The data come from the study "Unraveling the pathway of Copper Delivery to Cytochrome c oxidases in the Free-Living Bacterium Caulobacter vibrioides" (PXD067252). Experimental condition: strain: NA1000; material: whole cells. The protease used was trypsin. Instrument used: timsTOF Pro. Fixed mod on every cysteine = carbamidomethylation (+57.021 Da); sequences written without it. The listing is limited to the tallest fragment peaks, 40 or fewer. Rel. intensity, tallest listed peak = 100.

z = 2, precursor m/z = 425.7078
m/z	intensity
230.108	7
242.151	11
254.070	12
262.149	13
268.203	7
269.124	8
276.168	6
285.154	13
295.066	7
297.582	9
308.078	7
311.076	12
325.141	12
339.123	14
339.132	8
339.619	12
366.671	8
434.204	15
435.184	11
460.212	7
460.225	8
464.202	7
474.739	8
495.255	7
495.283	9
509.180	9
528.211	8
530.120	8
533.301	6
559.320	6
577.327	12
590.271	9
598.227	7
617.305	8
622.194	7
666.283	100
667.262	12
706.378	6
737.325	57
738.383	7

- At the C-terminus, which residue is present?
  Arginine, symbol R.

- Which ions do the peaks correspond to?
  y2 262.149, y6 666.283, y7 737.325, b3 242.151, y4-18 460.212

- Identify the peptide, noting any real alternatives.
    LAGMTDSR, probability 95%

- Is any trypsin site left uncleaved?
  None.